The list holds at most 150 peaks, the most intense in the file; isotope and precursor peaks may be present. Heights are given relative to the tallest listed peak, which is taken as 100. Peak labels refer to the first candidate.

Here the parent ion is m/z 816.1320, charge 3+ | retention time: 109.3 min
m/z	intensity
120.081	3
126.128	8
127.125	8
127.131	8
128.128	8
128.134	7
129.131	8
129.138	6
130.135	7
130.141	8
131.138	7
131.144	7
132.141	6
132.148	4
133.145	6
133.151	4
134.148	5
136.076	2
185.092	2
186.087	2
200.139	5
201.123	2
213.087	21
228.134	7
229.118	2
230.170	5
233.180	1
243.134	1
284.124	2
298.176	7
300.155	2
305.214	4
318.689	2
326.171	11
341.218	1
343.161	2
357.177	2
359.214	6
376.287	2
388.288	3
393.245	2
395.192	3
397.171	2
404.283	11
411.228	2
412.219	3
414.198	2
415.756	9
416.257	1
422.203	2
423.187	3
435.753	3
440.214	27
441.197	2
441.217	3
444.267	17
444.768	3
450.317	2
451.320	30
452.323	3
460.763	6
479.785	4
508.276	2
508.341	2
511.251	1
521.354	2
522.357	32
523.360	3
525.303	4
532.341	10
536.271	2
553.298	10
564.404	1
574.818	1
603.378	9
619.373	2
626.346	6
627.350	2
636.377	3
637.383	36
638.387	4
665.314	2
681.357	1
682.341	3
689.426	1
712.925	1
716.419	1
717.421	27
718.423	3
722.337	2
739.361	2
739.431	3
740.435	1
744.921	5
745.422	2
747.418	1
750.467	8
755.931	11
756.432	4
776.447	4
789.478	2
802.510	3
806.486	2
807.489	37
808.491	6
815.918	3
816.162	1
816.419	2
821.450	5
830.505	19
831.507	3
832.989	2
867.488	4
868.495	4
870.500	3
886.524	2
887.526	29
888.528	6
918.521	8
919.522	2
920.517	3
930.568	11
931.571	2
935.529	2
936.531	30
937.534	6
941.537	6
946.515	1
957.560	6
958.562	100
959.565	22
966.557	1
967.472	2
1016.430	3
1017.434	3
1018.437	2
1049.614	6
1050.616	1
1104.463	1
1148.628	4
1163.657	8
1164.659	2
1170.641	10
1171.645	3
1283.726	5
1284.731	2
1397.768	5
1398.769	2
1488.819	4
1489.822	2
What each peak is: 451.320 -> y1, 522.357 -> y2, 637.383 -> y3, 750.467 -> y4, 807.489 -> y5, 936.531 -> y6, 1049.614 -> y7, 1163.657 -> y8, 1488.819 -> y11, 744.921 -> y11(2+), 404.283 -> b1, 532.341 -> b2, 603.378 -> b3, 717.421 -> b4, 830.505 -> b5, 887.526 -> b6, 958.562 -> b7, 1170.641 -> b9, 1283.726 -> b10, 1397.768 -> b11, 619.373 -> y3-H2O, 789.478 -> y5-H2O, 918.521 -> y6-H2O, 870.500 -> b6-NH3, 941.537 -> b7-NH3, 376.287 -> a1, 689.426 -> a4, 802.510 -> a5, 930.568 -> a7, 185.092 -> internal-PD-CO, 186.087 -> internal-AN, 200.139 -> internal-NL-CO, 201.123 -> internal-DI-CO, 213.087 -> internal-PD, 228.134 -> internal-NL, 229.118 -> internal-DI, 243.134 -> internal-IE, 284.124 -> internal-APD, 300.155 -> internal-IEG, 326.171 -> internal-PDI, 341.218 -> internal-INI, 343.161 -> internal-DIN, 357.177 -> internal-NIE, 414.198 -> internal-NIEG, 440.214 -> internal-PDIN, 553.298 -> internal-PDINI, 682.341 -> internal-PDINIE, 305.214 -> cleaved tag, 126.128 -> reporter ion, 127.125 -> reporter ion, 127.131 -> reporter ion, 128.128 -> reporter ion, 128.134 -> reporter ion, 129.131 -> reporter ion, 129.138 -> reporter ion, 130.135 -> reporter ion, 130.141 -> reporter ion, 131.138 -> reporter ion, 131.144 -> reporter ion, 132.141 -> reporter ion, 132.148 -> reporter ion, 133.145 -> reporter ion, 133.151 -> reporter ion, 134.148 -> reporter ion, 441.217 -> internal-PDIN isotope, 452.323 -> y1 isotope, 523.360 -> y2 isotope, 638.387 -> y3 isotope, 718.423 -> b4 isotope, 745.422 -> y11(2+) isotope, 808.491 -> y5 isotope, 831.507 -> b5 isotope, 888.528 -> b6 isotope, 919.522 -> y6-H2O isotope, 931.571 -> a7 isotope, 937.534 -> y6 isotope, 959.565 -> b7 isotope, 1050.616 -> y7 isotope, 1164.659 -> y8 isotope, 1171.645 -> b9 isotope, 1284.731 -> b10 isotope, 1398.769 -> b11 isotope, 1489.822 -> y11 isotope
Plausible peptides:
- (tmtpro)-VQANLGAPDINIEGLDAK(tmtpro) (very high, 99%)
Modifications: a TMTpro tag on the N-terminus and a TMTpro tag on K18 | Molecular formula: C95[13C]14H182N24[15N]4O34 | Calculated mass: 2445.3724 Da | Error: +0.7 ppm | Matched intensity: 78% | Bonds covered: 16 of 17 | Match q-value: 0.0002 | Taxon: Homo sapiens | Neutral mass: 2445.374 Da

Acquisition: Organism of origin: Homo sapiens. The study asks how threonine and the tRNA t6A-modifying enzyme YRDC support elevated translation in glioblastoma stem cells. Proteomes of patient-derived glioblastoma stem cells grown in control or threonine-altered medium were compared using multiplexed TMTpro labelling. Sample conditions: strain: GSC456; material: glioblastoma stem cells; health: glioblastoma; fraction: 04. The peptides come from proteins digested with trypsin. The instrument in this experiment was Orbitrap Fusion Lumos; ions were fragmented by HCD.